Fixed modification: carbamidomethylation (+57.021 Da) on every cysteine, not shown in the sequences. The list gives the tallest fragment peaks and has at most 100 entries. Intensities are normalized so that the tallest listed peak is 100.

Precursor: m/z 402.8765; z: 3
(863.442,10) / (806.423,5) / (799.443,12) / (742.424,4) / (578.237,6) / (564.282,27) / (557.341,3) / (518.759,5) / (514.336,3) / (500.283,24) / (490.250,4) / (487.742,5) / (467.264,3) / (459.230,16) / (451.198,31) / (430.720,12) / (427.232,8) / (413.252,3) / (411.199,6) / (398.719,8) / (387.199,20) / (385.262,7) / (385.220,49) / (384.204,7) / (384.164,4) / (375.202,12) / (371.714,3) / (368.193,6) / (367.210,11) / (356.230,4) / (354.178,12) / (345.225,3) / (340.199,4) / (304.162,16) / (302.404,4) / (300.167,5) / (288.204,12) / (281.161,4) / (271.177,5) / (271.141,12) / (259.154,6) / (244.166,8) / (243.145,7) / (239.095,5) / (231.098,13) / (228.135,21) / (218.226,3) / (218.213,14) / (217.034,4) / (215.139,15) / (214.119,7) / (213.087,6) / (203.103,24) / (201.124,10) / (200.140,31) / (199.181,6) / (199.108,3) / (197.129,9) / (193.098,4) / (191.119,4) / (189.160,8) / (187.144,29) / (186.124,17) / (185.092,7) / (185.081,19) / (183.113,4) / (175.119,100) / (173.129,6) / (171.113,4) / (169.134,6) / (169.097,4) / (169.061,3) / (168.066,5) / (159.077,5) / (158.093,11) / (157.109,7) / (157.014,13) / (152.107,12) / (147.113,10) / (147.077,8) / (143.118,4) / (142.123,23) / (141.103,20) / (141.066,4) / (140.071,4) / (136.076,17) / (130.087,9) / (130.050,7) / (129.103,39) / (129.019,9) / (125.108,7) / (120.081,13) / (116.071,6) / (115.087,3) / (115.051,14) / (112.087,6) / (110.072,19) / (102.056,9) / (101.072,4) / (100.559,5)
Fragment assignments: y1 at 175.119, y2 at 304.162, y3 at 451.198, y4 at 564.282, y5 at 806.423, y6 at 863.442, b2 at 215.139, y1-H2O at 157.109, y1-NH3 at 158.093, y3-CH4SO at 387.199, y4-CH4SO at 500.283, y5-CH4SO at 742.424, y6-CH4SO at 799.443, y7-H2O^2 at 487.742, b2-H2O at 197.129, a2 at 187.144, int. GK(gg)I at 413.252, immonium E at 102.056, immonium R-NH3 at 112.087
Match: LTEGK(gg)IM(ox)ER 99%
Mods: a diglycine remnant of ubiquitin on K5 and oxidation on M7; Molecular formula: C49H87N15O18S; Calculated monoisotopic mass: 1205.6074 Da; Bond coverage: 7 of 8; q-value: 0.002; Organism: Homo sapiens; Measured neutral mass: 1205.608 Da

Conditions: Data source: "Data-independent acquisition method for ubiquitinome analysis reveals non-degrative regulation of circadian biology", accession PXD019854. Species sampled: Homo sapiens. Conditions of this sample: strain: U2OS; material: cells; treatment: MG132 (proteasome inhibitor); dose: 10 µM; time: 4 h; medium: DMEM with 10% fetal bovine serum; extract: diGly (K-ε-GG) antibody enrichment; fraction: pool P1. The peptides come from proteins digested with trypsin. The instrument was Q Exactive, and the fragmentation method was HCD.